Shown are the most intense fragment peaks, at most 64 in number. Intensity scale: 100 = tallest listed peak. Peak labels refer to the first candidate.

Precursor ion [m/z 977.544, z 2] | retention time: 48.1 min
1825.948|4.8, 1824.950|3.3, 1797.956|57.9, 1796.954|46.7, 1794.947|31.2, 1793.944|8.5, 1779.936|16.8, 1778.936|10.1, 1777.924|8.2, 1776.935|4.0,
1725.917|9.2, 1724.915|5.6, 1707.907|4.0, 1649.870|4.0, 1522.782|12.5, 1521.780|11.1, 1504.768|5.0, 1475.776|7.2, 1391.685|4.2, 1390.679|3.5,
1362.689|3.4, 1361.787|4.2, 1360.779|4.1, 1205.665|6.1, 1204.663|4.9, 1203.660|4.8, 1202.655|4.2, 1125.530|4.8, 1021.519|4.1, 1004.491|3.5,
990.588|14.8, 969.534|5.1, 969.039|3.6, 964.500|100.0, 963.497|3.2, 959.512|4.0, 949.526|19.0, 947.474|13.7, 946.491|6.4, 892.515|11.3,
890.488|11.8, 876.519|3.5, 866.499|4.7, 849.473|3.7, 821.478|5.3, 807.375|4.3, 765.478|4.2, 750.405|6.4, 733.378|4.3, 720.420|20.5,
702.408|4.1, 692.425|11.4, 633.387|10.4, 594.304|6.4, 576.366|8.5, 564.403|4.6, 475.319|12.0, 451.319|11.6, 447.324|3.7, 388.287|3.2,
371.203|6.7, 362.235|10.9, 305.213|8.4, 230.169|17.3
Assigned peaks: 305.213 [intact tag]; 371.203 [internal DRV]; 451.319 [y1]; 564.403 [y2]; 594.304 [b3]; 733.378 [b4-NH3]; 750.405 [b4]; 765.478 [y4]; 821.478 [a5]; 849.473 [b5]; 946.491 [b6-H2O]; 947.474 [b6-NH3]; 964.500 [b6]; 969.039 [p-NH3^2]; 969.534 [p-NH3^2 M+1]; 990.588 [y7]; 1004.491 [b7-NH3]; 1021.519 [b7]; 1360.779 [y10]; 1361.787 [y10 M+1]; 1362.689 [a11]; 1390.679 [b11]; 1391.685 [b11 M+1]
Best candidate: (tmtpro)-SSDRVDGPASNLK(tmtpro) - 99%
Modifications: a TMTpro tag on the N-terminus and a TMTpro tag on K13; Chemical formula: C70[13C]14H142N20[15N]4O28; Share of listed intensity explained: 35%; Backbone bonds with an ion: 8 of 12; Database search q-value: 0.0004; Protein match: Collagen alpha-3(VI) chain (COL6A3, P12111); Taxon: Homo sapiens; Neutral mass: 1953.073 Da; Order taken from the database: S1-D3, P8-A9, S10-N11

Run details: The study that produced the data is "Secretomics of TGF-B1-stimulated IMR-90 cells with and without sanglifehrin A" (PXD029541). The biological source of the sample is Homo sapiens. The sample: strain: IMR-90; material: lung fibroblast culture supernatant (secretome); method: TMT multiplexed, Orbitrap Fusion Lumos; extract: tryptic peptides. The peptides result from digestion with trypsin.